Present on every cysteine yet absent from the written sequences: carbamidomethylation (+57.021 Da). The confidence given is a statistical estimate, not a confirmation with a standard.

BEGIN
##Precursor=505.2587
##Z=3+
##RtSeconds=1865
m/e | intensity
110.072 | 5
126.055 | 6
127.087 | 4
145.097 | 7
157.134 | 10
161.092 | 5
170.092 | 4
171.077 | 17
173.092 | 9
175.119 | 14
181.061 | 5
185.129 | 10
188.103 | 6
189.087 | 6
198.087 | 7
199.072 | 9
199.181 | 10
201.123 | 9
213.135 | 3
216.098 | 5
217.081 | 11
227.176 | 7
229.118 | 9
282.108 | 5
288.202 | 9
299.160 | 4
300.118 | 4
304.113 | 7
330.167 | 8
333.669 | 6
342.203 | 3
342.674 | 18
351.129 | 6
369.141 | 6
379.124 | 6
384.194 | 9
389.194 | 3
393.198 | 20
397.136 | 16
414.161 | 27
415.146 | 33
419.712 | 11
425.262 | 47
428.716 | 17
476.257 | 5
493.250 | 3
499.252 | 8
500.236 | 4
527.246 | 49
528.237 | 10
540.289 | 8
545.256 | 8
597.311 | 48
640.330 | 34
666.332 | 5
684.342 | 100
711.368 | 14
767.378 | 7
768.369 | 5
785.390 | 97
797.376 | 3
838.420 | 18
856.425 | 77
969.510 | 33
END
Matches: {"QSTDLLATSGDHLR": "99%"}
Precursor error: +0.7 ppm | Backbone bonds with an ion: 10 of 13 | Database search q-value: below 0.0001 | Source protein: Uncharacterized protein (SMACR_07427, A0A8S8ZP71) | Taxon: Sordaria macrospora | Stretches of unproven order: Q1-S2, T3-L5
Interpreted peaks: 175.119 [y1]; 288.202 [y2]; 425.262 [y3]; 213.135 [y3(2+)]; 540.289 [y4]; 597.311 [y5]; 299.160 [y5(2+)]; 684.342 [y6]; 342.674 [y6(2+)]; 785.390 [y7]; 393.198 [y7(2+)]; 856.425 [y8]; 428.716 [y8(2+)]; 969.510 [y9]; 216.098 [b2]; 545.256 [b5]; 666.332 [y6-18]; 333.669 [y6-18(2+)]; 767.378 [y7-18]; 768.369 [y7-17]; 384.194 [y7-18(2+)]; 838.420 [y8-18]; 419.712 [y8-18(2+)]; 476.257 [y9-18(2+)]; 198.087 [b2-18]; 199.072 [b2-17]; 300.118 [b3-17]; 414.161 [b4-18]; 415.146 [b4-17]; 527.246 [b5-18]; 640.330 [b6-18]; 711.368 [b7-18]; 188.103 [a2]; 499.252 [parent-18(3+)]; 145.097 [int. AT-28]; 157.134 [int. LA-28]; 161.092 [int. ST-28]; 171.077 [int. ST-18]; 173.092 [int. AT]; 185.129 [int. LA]; 189.087 [int. ST]; 199.181 [int. LL-28]; 201.123 [int. DL-28]; 217.081 [int. TD]; 227.176 [int. LL]; 229.118 [int. DL]; 304.113 [int. STD]; 330.167 [int. TDL]; 342.203 [int. DLL]; 110.072 [immonium H]

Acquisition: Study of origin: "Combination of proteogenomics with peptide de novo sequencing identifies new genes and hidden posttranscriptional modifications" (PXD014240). Derived from Sordaria macrospora. Protein cleavage by trypsin.